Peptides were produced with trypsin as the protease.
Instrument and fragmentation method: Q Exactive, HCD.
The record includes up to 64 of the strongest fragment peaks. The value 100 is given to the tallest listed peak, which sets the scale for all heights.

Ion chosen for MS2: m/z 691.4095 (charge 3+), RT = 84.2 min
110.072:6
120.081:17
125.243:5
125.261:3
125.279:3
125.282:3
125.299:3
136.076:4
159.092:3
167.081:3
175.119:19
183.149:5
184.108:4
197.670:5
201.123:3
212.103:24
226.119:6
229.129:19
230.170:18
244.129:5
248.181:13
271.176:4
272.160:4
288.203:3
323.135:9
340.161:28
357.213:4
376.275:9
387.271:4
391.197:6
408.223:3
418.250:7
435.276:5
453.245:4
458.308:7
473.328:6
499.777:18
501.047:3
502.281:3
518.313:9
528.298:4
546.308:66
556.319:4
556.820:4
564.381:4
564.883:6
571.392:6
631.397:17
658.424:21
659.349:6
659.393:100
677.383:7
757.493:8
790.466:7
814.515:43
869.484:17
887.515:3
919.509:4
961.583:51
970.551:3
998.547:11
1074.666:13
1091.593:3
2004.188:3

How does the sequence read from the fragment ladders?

The 3+ precursor ion, m/z 691.4095, has neutral mass 2071.207 Da.

y fragments, read from the C-terminus, starting with one water and one proton (19.018):
y1 175.119: +156.101 = R
y2 288.203: +113.084 = L/I
y3 387.271: +99.068 = V
y4 458.308: +71.037 = A
y5 571.392: +113.084 = L/I
y6 658.424: +87.032 = S
y7 757.493: +99.069 = V
y8 814.515: +57.022 = G
y9 961.583: +147.068 = F
y10 1074.666: +113.083 = L/I
Subtracting the last y ion from MH+: 997.55 = a gap of unknown composition

Beginning at a proton (1.007), read the b ions from the N-terminus:
b2 418.250: +417.243 = a gap (could be G + M, or S + T, after taking off the terminal +229.16, in either order)
b3 546.308: +128.058 = Q
b4 659.393: +113.085 = L/I
b ion 998.547: +339.154 = a gap of unknown composition

Together the steps give <417.243>QL<339.154>LFGVSLAVLR, with each open stretch written as its mass. L stands for leucine or isoleucine, which have the same mass.

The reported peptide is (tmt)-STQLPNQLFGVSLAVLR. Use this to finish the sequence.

Gap 417.243 -> (tmt)-ST (417.243)
Gap 339.154 -> PNQ (339.154)
Whole peptide: calculated 2071.199 Da, measured 2071.207.

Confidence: 99%
Fragment annotation: 120.081 [immonium F]; 175.119 [y1]; 184.108 [internal PN-CO]; 201.123 [internal SL]; 212.103 [internal PN]; 226.119 [internal GVS-H2O]; 230.170 [intact tag]; 244.129 [internal GVS]; 271.176 [y2-NH3]; 272.160 [internal SLA]; 288.203 [y2]; 340.161 [internal PNQ]; 357.213 [internal GVSL]; 387.271 [y3]; 391.197 [internal FGVS]; 418.250 [b2]; 453.245 [internal QLPN]; 458.308 [y4]; 518.313 [a3]; 528.298 [b3-H2O]; 546.308 [b3]; 571.392 [y5]; 631.397 [a4]; 658.424 [y6]; 659.393 [b4]; 757.493 [y7]; 814.515 [y8]; 961.583 [y9]; 970.551 [a7]; 998.547 [b7]; 1074.666 [y10]